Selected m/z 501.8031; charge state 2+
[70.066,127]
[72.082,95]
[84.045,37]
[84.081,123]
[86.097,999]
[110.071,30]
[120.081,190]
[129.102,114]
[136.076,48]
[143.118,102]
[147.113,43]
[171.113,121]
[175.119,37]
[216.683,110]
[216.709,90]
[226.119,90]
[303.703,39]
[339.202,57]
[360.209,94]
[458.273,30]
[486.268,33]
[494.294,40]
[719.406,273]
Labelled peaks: y1 +K = 147.113; y4 +LFS = 494.294; y6 +PQ = 719.406; y6^2+ = 360.209; b2 +GL = 171.113; y1-18 = 129.102; a2 = 143.118; internal PQ = 226.119; internal IPQ = 339.202; internal PQLF = 486.268; Imm-P = 70.066; Imm-Q-17 = 84.045; Imm-K-17 = 84.081; Imm-L/I = 86.097; Imm-F = 120.081
Best hit: GLIPQLFSK, near certain, 98%
Mods: none | Calculated monoisotopic mass: 1001.5910 Da | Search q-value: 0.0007 | Protein match: CPBP family intramembrane metalloprotease (IGS65_008765, A0AAX1K2K3) | Location: 145-153

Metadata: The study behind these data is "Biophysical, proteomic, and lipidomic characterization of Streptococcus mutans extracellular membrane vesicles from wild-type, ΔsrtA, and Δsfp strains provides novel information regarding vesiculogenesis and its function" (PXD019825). Sample origin: Streptococcus mutans serotype C. Sample conditions: material: cytoplasmic membrane; medium: Terleckyj defined medium; genotype: sfp deletion. Enzyme: trypsin. What were the spectra measured on? Q Exactive HF.